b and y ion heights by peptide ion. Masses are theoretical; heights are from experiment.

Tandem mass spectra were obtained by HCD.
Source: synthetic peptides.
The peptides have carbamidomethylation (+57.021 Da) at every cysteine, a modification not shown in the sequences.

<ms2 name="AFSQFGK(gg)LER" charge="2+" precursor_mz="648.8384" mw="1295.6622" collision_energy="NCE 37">
<data>
  <peak MZ="175.119" ab="37" ann="y1"/>
  <peak MZ="219.113" ab="31" ann="b2"/>
  <peak MZ="304.162" ab="16" ann="y2"/>
  <peak MZ="306.145" ab="8" ann="b3"/>
  <peak MZ="417.246" ab="17" ann="y3"/>
  <peak MZ="659.383" ab="10" ann="y4"/>
  <peak MZ="716.405" ab="83" ann="y5"/>
  <peak MZ="863.473" ab="100" ann="y6"/>
  <peak MZ="991.532" ab="23" ann="y7"/>
  <peak MZ="1078.564" ab="67" ann="y8"/>
</data>
</ms2>

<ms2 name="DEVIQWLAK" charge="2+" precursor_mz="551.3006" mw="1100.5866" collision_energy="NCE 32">
<data>
  <peak MZ="147.113" ab="8" ann="y1"/>
  <peak MZ="218.150" ab="15" ann="y2"/>
  <peak MZ="245.077" ab="100" ann="b2"/>
  <peak MZ="331.234" ab="11" ann="y3"/>
  <peak MZ="344.145" ab="22" ann="b3"/>
  <peak MZ="379.732" ab="1" ann="y6(2+)"/>
  <peak MZ="457.229" ab="2" ann="b4"/>
  <peak MZ="517.313" ab="23" ann="y4"/>
  <peak MZ="645.372" ab="31" ann="y5"/>
  <peak MZ="758.456" ab="58" ann="y6"/>
  <peak MZ="857.524" ab="33" ann="y7"/>
</data>
</ms2>

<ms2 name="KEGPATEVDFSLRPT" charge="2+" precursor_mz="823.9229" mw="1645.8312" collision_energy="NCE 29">
<data>
  <peak MZ="217.118" ab="68" ann="y2"/>
  <peak MZ="258.145" ab="23" ann="b2"/>
  <peak MZ="315.166" ab="25" ann="b3"/>
  <peak MZ="373.219" ab="17" ann="y3"/>
  <peak MZ="573.336" ab="23" ann="y5"/>
  <peak MZ="584.304" ab="10" ann="b6"/>
  <peak MZ="666.843" ab="22" ann="y12(2+)"/>
  <peak MZ="695.354" ab="25" ann="y13(2+)"/>
  <peak MZ="713.346" ab="12" ann="b7"/>
  <peak MZ="715.867" ab="55" ann="b13(2+)"/>
  <peak MZ="720.404" ab="85" ann="y6"/>
  <peak MZ="759.875" ab="13" ann="y14(2+)"/>
  <peak MZ="764.394" ab="12" ann="b14(2+)"/>
  <peak MZ="812.415" ab="15" ann="b8"/>
  <peak MZ="835.431" ab="45" ann="y7"/>
  <peak MZ="927.442" ab="43" ann="b9"/>
  <peak MZ="934.499" ab="72" ann="y8"/>
  <peak MZ="1063.542" ab="60" ann="y9"/>
  <peak MZ="1164.589" ab="63" ann="y10"/>
  <peak MZ="1235.627" ab="40" ann="y11"/>
  <peak MZ="1332.679" ab="50" ann="y12"/>
  <peak MZ="1389.701" ab="100" ann="y13"/>
  <peak MZ="1518.743" ab="53" ann="y14"/>
</data>
</ms2>

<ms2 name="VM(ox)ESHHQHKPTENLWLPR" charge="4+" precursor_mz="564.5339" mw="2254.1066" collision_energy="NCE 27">
<data>
  <peak MZ="175.119" ab="8" ann="y1"/>
  <peak MZ="193.132" ab="1" ann="y3(2+)"/>
  <peak MZ="247.111" ab="7" ann="b2"/>
  <peak MZ="272.172" ab="31" ann="y2"/>
  <peak MZ="286.171" ab="8" ann="y4(2+)"/>
  <peak MZ="342.713" ab="4" ann="y5(2+)"/>
  <peak MZ="376.154" ab="2" ann="b3"/>
  <peak MZ="385.256" ab="54" ann="y3"/>
  <peak MZ="433.185" ab="2" ann="b7(2+)"/>
  <peak MZ="486.558" ab="5" ann="b12(3+)"/>
  <peak MZ="501.714" ab="3" ann="b8(2+)"/>
  <peak MZ="524.572" ab="12" ann="b13(3+)"/>
  <peak MZ="552.630" ab="7" ann="y13(3+)"/>
  <peak MZ="562.267" ab="44" ann="b14(3+)"/>
  <peak MZ="563.306" ab="5" ann="y9(2+)"/>
  <peak MZ="565.762" ab="3" ann="b9(2+)"/>
  <peak MZ="571.335" ab="100" ann="y4"/>
  <peak MZ="598.317" ab="2" ann="y14(3+)"/>
  <peak MZ="600.245" ab="3" ann="b5"/>
  <peak MZ="624.293" ab="10" ann="b15(3+)"/>
  <peak MZ="627.327" ab="6" ann="y15(3+)"/>
  <peak MZ="661.988" ab="3" ann="b16(3+)"/>
  <peak MZ="664.812" ab="2" ann="b11(2+)"/>
  <peak MZ="670.342" ab="35" ann="y16(3+)"/>
  <peak MZ="684.419" ab="11" ann="y5"/>
  <peak MZ="695.883" ab="4" ann="y11(2+)"/>
  <peak MZ="719.353" ab="44" ann="y17(3+)"/>
  <peak MZ="729.333" ab="9" ann="b12(2+)"/>
  <peak MZ="737.304" ab="4" ann="b6"/>
  <peak MZ="759.912" ab="2" ann="y12(2+)"/>
  <peak MZ="786.355" ab="24" ann="b13(2+)"/>
  <peak MZ="798.462" ab="6" ann="y6"/>
  <peak MZ="828.442" ab="2" ann="y13(2+)"/>
  <peak MZ="842.897" ab="30" ann="b14(2+)"/>
  <peak MZ="935.936" ab="3" ann="b15(2+)"/>
  <peak MZ="1125.605" ab="5" ann="y9"/>
</data>
</ms2>

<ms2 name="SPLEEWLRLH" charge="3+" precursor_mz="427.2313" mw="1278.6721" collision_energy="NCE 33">
<data>
  <peak MZ="156.077" ab="74" ann="y1"/>
  <peak MZ="185.092" ab="24" ann="b2"/>
  <peak MZ="269.161" ab="22" ann="y2"/>
  <peak MZ="362.716" ab="26" ann="y5(2+)"/>
  <peak MZ="425.262" ab="56" ann="y3"/>
  <peak MZ="427.238" ab="24" ann="y6(2+)"/>
  <peak MZ="491.759" ab="44" ann="y7(2+)"/>
  <peak MZ="538.346" ab="80" ann="y4"/>
  <peak MZ="548.301" ab="56" ann="y8(2+)"/>
  <peak MZ="724.425" ab="92" ann="y5"/>
  <peak MZ="853.468" ab="100" ann="y6"/>
  <peak MZ="982.510" ab="66" ann="y7"/>
  <peak MZ="1095.595" ab="14" ann="y8"/>
</data>
</ms2>

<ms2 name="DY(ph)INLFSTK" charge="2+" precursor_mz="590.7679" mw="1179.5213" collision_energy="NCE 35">
<data>
  <peak MZ="147.113" ab="17" ann="y1"/>
  <peak MZ="248.160" ab="22" ann="y2"/>
  <peak MZ="335.193" ab="47" ann="y3"/>
  <peak MZ="359.064" ab="100" ann="b2"/>
  <peak MZ="472.148" ab="10" ann="b3"/>
  <peak MZ="482.261" ab="41" ann="y4"/>
  <peak MZ="586.191" ab="9" ann="b4"/>
  <peak MZ="595.345" ab="21" ann="y5"/>
  <peak MZ="699.275" ab="7" ann="b5"/>
  <peak MZ="709.388" ab="41" ann="y6"/>
  <peak MZ="822.472" ab="27" ann="y7"/>
</data>
</ms2>

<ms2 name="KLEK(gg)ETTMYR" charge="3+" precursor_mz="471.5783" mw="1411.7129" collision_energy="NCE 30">
<data>
  <peak MZ="175.119" ab="16" ann="y1"/>
  <peak MZ="235.115" ab="3" ann="y3(2+)"/>
  <peak MZ="242.186" ab="7" ann="b2"/>
  <peak MZ="285.639" ab="5" ann="y4(2+)"/>
  <peak MZ="307.187" ab="4" ann="b4(2+)"/>
  <peak MZ="336.163" ab="2" ann="y5(2+)"/>
  <peak MZ="338.182" ab="40" ann="y2"/>
  <peak MZ="371.229" ab="23" ann="b3"/>
  <peak MZ="371.708" ab="5" ann="b5(2+)"/>
  <peak MZ="422.232" ab="8" ann="b6(2+)"/>
  <peak MZ="469.223" ab="80" ann="y3"/>
  <peak MZ="521.753" ab="7" ann="y7(2+)"/>
  <peak MZ="570.270" ab="100" ann="y4"/>
  <peak MZ="613.367" ab="6" ann="b4"/>
  <peak MZ="642.816" ab="1" ann="y9(2+)"/>
  <peak MZ="671.318" ab="55" ann="y5"/>
  <peak MZ="742.409" ab="9" ann="b5"/>
  <peak MZ="800.361" ab="15" ann="y6"/>
  <peak MZ="843.457" ab="3" ann="b6"/>
  <peak MZ="944.505" ab="2" ann="b7"/>
</data>
</ms2>

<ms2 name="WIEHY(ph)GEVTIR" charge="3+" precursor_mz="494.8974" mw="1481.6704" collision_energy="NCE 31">
<data>
  <peak MZ="175.119" ab="20" ann="y1"/>
  <peak MZ="195.129" ab="1" ann="y3(2+)"/>
  <peak MZ="244.663" ab="2" ann="y4(2+)"/>
  <peak MZ="288.203" ab="13" ann="y2"/>
  <peak MZ="300.171" ab="1" ann="b2"/>
  <peak MZ="389.251" ab="57" ann="y3"/>
  <peak MZ="488.319" ab="30" ann="y4"/>
  <peak MZ="527.740" ab="78" ann="y8(2+)"/>
  <peak MZ="592.261" ab="29" ann="y9(2+)"/>
  <peak MZ="617.362" ab="9" ann="y5"/>
  <peak MZ="648.803" ab="100" ann="y10(2+)"/>
  <peak MZ="674.383" ab="33" ann="y6"/>
  <peak MZ="809.302" ab="5" ann="b5"/>
  <peak MZ="917.413" ab="32" ann="y7"/>
  <peak MZ="995.366" ab="6" ann="b7"/>
  <peak MZ="1054.472" ab="6" ann="y8"/>
</data>
</ms2>

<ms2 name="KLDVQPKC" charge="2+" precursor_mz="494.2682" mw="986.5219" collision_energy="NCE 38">
<data>
  <peak MZ="179.048" ab="45" ann="y1"/>
  <peak MZ="242.186" ab="4" ann="b2"/>
  <peak MZ="307.143" ab="20" ann="y2"/>
  <peak MZ="357.213" ab="10" ann="b3"/>
  <peak MZ="404.196" ab="100" ann="y3"/>
  <peak MZ="456.282" ab="8" ann="b4"/>
  <peak MZ="532.255" ab="3" ann="y4"/>
  <peak MZ="584.340" ab="7" ann="b5"/>
  <peak MZ="631.323" ab="4" ann="y5"/>
  <peak MZ="681.393" ab="3" ann="b6"/>
  <peak MZ="746.350" ab="17" ann="y6"/>
  <peak MZ="859.434" ab="13" ann="y7"/>
</data>
</ms2>

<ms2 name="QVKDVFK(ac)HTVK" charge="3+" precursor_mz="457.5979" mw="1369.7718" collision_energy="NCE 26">
<data>
  <peak MZ="147.113" ab="97" ann="y1"/>
  <peak MZ="228.134" ab="9" ann="b2"/>
  <peak MZ="242.648" ab="39" ann="y4(2+)"/>
  <peak MZ="246.181" ab="17" ann="y2"/>
  <peak MZ="327.700" ab="8" ann="y5(2+)"/>
  <peak MZ="347.229" ab="42" ann="y3"/>
  <peak MZ="401.235" ab="48" ann="y6(2+)"/>
  <peak MZ="450.769" ab="88" ann="y7(2+)"/>
  <peak MZ="471.256" ab="6" ann="b4"/>
  <peak MZ="484.288" ab="94" ann="y4"/>
  <peak MZ="508.282" ab="40" ann="y8(2+)"/>
  <peak MZ="570.325" ab="8" ann="b5"/>
  <peak MZ="572.330" ab="100" ann="y9(2+)"/>
  <peak MZ="612.840" ab="20" ann="b10(2+)"/>
  <peak MZ="621.864" ab="20" ann="y10(2+)"/>
  <peak MZ="654.393" ab="87" ann="y5"/>
  <peak MZ="717.393" ab="34" ann="b6"/>
  <peak MZ="801.462" ab="32" ann="y6"/>
  <peak MZ="1015.557" ab="8" ann="y8"/>
</data>
</ms2>

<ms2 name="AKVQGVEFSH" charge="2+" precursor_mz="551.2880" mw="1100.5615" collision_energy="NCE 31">
<data>
  <peak MZ="156.077" ab="100" ann="y1"/>
  <peak MZ="200.139" ab="84" ann="b2"/>
  <peak MZ="243.109" ab="36" ann="y2"/>
  <peak MZ="299.208" ab="41" ann="b3"/>
  <peak MZ="390.177" ab="24" ann="y3"/>
  <peak MZ="402.188" ab="4" ann="y7(2+)"/>
  <peak MZ="427.266" ab="10" ann="b4"/>
  <peak MZ="451.722" ab="6" ann="y8(2+)"/>
  <peak MZ="484.288" ab="3" ann="b5"/>
  <peak MZ="515.769" ab="31" ann="y9(2+)"/>
  <peak MZ="519.220" ab="22" ann="y4"/>
  <peak MZ="583.356" ab="7" ann="b6"/>
  <peak MZ="618.288" ab="7" ann="y5"/>
  <peak MZ="675.310" ab="69" ann="y6"/>
  <peak MZ="803.368" ab="30" ann="y7"/>
  <peak MZ="859.467" ab="7" ann="b8"/>
  <peak MZ="902.437" ab="97" ann="y8"/>
  <peak MZ="946.499" ab="12" ann="b9"/>
</data>
</ms2>

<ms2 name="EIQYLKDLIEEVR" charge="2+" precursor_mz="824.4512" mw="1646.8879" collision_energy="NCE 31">
<data>
  <peak MZ="175.119" ab="6" ann="y1"/>
  <peak MZ="243.134" ab="12" ann="b2"/>
  <peak MZ="274.187" ab="5" ann="y2"/>
  <peak MZ="371.193" ab="45" ann="b3"/>
  <peak MZ="502.277" ab="7" ann="b8(2+)"/>
  <peak MZ="534.256" ab="20" ann="b4"/>
  <peak MZ="557.827" ab="7" ann="y9(2+)"/>
  <peak MZ="639.359" ab="8" ann="y10(2+)"/>
  <peak MZ="647.340" ab="8" ann="b5"/>
  <peak MZ="703.388" ab="27" ann="y11(2+)"/>
  <peak MZ="873.468" ab="8" ann="y7"/>
  <peak MZ="1001.563" ab="100" ann="y8"/>
  <peak MZ="1003.546" ab="49" ann="b8"/>
  <peak MZ="1114.647" ab="62" ann="y9"/>
  <peak MZ="1277.710" ab="62" ann="y10"/>
  <peak MZ="1405.769" ab="16" ann="y11"/>
</data>
</ms2>

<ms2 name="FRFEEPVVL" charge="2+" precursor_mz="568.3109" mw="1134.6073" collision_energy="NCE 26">
<data>
  <peak MZ="132.102" ab="11" ann="y1"/>
  <peak MZ="231.170" ab="27" ann="y2"/>
  <peak MZ="403.695" ab="28" ann="b6(2+)"/>
  <peak MZ="427.292" ab="2" ann="y4"/>
  <peak MZ="453.229" ab="11" ann="b7(2+)"/>
  <peak MZ="502.764" ab="12" ann="b8(2+)"/>
  <peak MZ="580.288" ab="2" ann="b4"/>
  <peak MZ="709.330" ab="16" ann="b5"/>
  <peak MZ="806.383" ab="4" ann="b6"/>
  <peak MZ="905.452" ab="100" ann="b7"/>
  <peak MZ="1004.520" ab="24" ann="b8"/>
</data>
</ms2>

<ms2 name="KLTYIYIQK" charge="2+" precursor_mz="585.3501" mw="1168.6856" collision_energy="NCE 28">
<data>
  <peak MZ="147.113" ab="17" ann="y1"/>
  <peak MZ="242.186" ab="20" ann="b2"/>
  <peak MZ="275.171" ab="18" ann="y2"/>
  <peak MZ="343.234" ab="7" ann="b3"/>
  <peak MZ="388.255" ab="12" ann="y3"/>
  <peak MZ="391.726" ab="1" ann="b6(2+)"/>
  <peak MZ="448.268" ab="1" ann="b7(2+)"/>
  <peak MZ="506.297" ab="4" ann="b4"/>
  <peak MZ="512.297" ab="2" ann="b8(2+)"/>
  <peak MZ="551.319" ab="25" ann="y4"/>
  <peak MZ="619.381" ab="13" ann="b5"/>
  <peak MZ="664.403" ab="16" ann="y5"/>
  <peak MZ="782.445" ab="21" ann="b6"/>
  <peak MZ="827.466" ab="24" ann="y6"/>
  <peak MZ="895.529" ab="22" ann="b7"/>
  <peak MZ="928.514" ab="100" ann="y7"/>
  <peak MZ="1023.587" ab="13" ann="b8"/>
  <peak MZ="1041.598" ab="47" ann="y8"/>
</data>
</ms2>